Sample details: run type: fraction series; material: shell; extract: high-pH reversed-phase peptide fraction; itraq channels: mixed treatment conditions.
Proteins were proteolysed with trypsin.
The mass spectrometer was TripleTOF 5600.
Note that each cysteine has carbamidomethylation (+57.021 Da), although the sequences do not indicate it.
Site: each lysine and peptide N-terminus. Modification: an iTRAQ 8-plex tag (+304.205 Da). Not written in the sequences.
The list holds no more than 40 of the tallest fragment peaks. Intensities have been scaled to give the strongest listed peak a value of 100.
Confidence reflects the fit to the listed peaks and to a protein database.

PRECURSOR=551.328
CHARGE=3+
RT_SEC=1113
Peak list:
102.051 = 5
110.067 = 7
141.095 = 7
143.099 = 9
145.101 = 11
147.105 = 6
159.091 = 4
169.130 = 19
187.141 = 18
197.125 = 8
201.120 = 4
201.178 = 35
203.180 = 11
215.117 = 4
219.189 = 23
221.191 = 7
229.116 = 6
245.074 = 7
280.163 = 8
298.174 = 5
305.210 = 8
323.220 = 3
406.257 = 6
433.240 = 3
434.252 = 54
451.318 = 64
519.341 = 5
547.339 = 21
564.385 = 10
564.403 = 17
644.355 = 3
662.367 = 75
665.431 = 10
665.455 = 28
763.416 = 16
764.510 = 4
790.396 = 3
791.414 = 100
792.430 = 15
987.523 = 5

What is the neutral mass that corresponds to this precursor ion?
The expression (m/z − 1.00728) × 3 evaluates to 1650.962 Da.

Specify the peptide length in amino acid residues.
Residue count: 9.

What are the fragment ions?
| m/z | ion |
|---|---|
| 298.174 | int(PVT) |
| 406.257 | a1+ |
| 434.252 | b1+ |
| 451.318 | y1+ |
| 519.341 | a2+ |
| 547.339 | b2+ |
| 564.403 | y2+ |
| 644.355 | b3-H2O+ |
| 662.367 | b3+ |
| 665.455 | y3+ |
| 763.416 | a4+ |
| 764.510 | y4+ |
| 791.414 | b4+ |
| 987.523 | b6+ |

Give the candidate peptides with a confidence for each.
ELDEPVTLK
Estimated confidence: 0.99
Other contenders: none in contention

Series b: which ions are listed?
b1, b2, b3, b4 and b6.